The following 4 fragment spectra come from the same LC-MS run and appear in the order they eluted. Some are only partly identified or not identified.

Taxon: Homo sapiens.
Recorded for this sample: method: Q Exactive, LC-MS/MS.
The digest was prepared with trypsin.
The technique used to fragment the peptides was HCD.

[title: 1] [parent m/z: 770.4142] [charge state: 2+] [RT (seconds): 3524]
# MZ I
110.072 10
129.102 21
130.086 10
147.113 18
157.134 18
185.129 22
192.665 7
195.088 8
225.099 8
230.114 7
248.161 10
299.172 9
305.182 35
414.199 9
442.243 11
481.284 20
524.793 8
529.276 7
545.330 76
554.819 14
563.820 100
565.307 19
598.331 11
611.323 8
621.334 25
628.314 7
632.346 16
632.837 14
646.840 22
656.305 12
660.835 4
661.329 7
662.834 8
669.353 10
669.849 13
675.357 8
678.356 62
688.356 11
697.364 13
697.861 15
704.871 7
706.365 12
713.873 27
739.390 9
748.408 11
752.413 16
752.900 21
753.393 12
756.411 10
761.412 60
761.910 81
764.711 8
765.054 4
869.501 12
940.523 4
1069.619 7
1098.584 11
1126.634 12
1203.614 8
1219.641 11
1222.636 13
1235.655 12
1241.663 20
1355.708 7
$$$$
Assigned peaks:
147.113,y(1)
248.161,y(2)
305.182,y(3)
442.243,y(4)
529.276,y(5)
756.411,y(7)
869.501,y(8)
1069.619,y(10)
1126.634,y(11)
563.820,y(11)^2+
1241.663,y(12)
621.334,y(12)^2+
1355.708,y(13)
678.356,y(13)^2+
713.873,y(14)^2+
185.129,b(2)
299.172,b(3)
414.199,b(4)
940.523,b(9)
1098.584,b(11)
1235.655,b(12)
646.840,b(13)^2+
697.364,b(14)^2+
129.102,y(1)-H2O
130.086,y(1)-NH3
739.390,y(7)-NH3
554.819,y(11)-H2O^2+
669.353,y(13)-H2O^2+
669.849,y(13)-NH3^2+
704.871,y(14)-H2O^2+
688.356,b(14)-H2O^2+
157.134,a(2)
761.412,precursor-H2O^2+
761.910,precursor-NH3^2+
195.088,internal-HG
225.099,internal-SH
110.072,imm(H)
697.861,b(14)^2+ iso1
Proposed sequence: LANN[Deamidated]GTVLRASHGTK (confidence 99%)
Modifications: deamidation on N4; Protein: 5'-nucleotidase domain-containing protein 1 (NT5DC1, Q5TFE4); Taxon: Homo sapiens

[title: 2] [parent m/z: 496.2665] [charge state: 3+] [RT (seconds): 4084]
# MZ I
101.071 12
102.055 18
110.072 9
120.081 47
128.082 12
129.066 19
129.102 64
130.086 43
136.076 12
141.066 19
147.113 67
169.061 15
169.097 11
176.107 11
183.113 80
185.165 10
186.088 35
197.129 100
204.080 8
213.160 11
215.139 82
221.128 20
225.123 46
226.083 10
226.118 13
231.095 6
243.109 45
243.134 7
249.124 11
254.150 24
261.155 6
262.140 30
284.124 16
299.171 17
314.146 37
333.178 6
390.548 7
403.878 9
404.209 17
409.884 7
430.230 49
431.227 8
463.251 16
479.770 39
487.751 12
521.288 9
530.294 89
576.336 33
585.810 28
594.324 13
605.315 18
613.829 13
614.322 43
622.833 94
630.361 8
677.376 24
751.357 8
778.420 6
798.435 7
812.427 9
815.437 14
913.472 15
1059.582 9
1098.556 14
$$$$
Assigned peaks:
147.113,y(1)
262.140,y(2)
333.178,y(3)
430.230,y(4)
479.770,y(9)^2+
1059.582,y(10)
530.294,y(10)^2+
594.324,y(11)^2+
622.833,y(12)^2+
243.134,b(2)
129.102,y(1)-H2O
130.086,y(1)-NH3
521.288,y(10)-H2O^2+
585.810,y(11)-NH3^2+
613.829,y(12)-H2O^2+
614.322,y(12)-NH3^2+
225.123,b(2)-H2O
102.055,a(1)
215.139,a(2)
169.097,internal-PA
186.088,internal-GQ
284.124,internal-PAD
299.171,internal-LGQ
101.071,imm(Q)
Proposed sequence: ELGQTGTRLTPADK (confidence 99%)
Modifications: none; Protein: Lipid droplet-regulating VLDL assembly factor AUP1 (AUP1, Q9Y679); Taxon: Homo sapiens

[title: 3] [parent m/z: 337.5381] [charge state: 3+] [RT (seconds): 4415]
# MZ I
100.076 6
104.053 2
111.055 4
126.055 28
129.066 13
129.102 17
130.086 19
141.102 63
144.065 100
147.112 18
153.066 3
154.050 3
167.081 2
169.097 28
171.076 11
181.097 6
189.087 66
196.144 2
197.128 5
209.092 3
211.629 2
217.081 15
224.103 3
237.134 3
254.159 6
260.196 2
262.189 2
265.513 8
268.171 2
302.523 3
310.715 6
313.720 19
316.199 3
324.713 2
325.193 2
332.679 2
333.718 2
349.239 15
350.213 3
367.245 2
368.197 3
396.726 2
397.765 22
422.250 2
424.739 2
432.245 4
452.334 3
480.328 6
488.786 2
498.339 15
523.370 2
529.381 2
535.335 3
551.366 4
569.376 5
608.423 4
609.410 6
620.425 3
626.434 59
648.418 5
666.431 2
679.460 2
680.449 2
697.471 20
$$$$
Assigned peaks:
147.112,y(1)
260.196,y(2)
529.381,y(4)
626.434,y(5)
313.720,y(5)^2+
697.471,y(6)
349.239,y(6)^2+
397.765,y(7)^2+
265.513,y(7)^3+
217.081,b(2)
129.102,y(1)-H2O
130.086,y(1)-NH3
609.410,y(5)-NH3
680.449,y(6)-NH3
189.087,a(2)
367.245,internal-PRL
422.250,internal-PAPR
480.328,internal-PRLL
535.335,internal-PAPRL
648.418,internal-PAPRLL
Proposed sequence: DTPAPRLLK (confidence 80%) or N[Deamidated]TPAPRLLK (confidence 10%)
The evidence is split between these peptides.

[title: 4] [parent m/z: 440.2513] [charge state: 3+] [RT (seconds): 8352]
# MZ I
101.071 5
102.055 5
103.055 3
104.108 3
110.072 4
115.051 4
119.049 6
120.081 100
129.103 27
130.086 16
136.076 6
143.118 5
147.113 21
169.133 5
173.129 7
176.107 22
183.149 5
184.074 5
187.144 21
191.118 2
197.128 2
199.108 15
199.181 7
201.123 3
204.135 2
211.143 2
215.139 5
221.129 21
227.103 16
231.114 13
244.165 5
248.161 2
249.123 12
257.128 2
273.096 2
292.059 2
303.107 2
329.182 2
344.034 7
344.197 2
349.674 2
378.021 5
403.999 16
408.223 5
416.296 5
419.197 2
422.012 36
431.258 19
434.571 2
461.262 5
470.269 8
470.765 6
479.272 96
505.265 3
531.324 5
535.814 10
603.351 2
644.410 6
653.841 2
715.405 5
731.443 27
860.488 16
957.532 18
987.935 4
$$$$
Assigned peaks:
147.113,y(1)
416.296,y(3)
531.324,y(4)
644.410,y(5)
731.443,y(6)
860.488,y(7)
957.532,y(8)
479.272,y(8)^2+
535.814,y(9)^2+
249.123,b(2)
129.103,y(1)-H2O
130.086,y(1)-NH3
470.269,y(8)-H2O^2+
231.114,b(2)-H2O
344.197,b(3)-H2O
221.129,a(2)
434.571,precursor-NH3^3+
173.129,internal-SL-CO
183.149,internal-IP-CO
187.144,internal-TI-CO
197.128,internal-TI-H2O
199.108,internal-PE-CO
201.123,internal-SL
211.143,internal-IP
215.139,internal-TI
227.103,internal-PE
102.055,imm(E)
120.081,imm(F)
Proposed sequence: FTIPESLDRIK (confidence 99%)
Modifications: none; Protein: Transducin-like enhancer protein 1 (TLE1, Q04724); Taxon: Homo sapiens